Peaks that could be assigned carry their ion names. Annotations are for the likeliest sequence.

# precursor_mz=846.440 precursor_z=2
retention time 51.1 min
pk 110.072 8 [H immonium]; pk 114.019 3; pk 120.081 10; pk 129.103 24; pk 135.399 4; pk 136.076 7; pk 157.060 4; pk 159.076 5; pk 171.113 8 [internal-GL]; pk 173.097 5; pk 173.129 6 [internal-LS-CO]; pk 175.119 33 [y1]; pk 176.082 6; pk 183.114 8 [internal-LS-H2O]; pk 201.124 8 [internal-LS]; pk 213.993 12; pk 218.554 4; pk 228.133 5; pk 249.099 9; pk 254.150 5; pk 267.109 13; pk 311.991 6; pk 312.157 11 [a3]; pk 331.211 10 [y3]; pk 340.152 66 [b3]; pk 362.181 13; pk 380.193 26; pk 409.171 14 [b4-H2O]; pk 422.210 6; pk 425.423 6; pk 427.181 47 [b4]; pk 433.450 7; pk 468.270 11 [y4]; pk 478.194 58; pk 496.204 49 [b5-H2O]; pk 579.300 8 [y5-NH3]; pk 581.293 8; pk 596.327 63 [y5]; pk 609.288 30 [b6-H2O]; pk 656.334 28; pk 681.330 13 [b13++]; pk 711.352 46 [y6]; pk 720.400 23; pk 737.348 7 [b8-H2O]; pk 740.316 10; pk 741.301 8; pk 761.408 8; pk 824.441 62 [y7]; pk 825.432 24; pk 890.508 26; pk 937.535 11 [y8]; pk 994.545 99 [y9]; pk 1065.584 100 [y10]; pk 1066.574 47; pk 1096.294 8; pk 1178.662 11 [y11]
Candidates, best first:
1. [Gln->pyro-Glu]-QDLSSLAGLLDQHGVR (confidence 0.99)
Elemental formula: C72H118N22O25 | Theoretical neutral mass: 1690.8638 Da | Bond coverage: 12 of 15 | Precursor neutral mass: 1690.865 Da

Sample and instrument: Sample species: Homo sapiens. The technique used to fragment the peptides was HCD.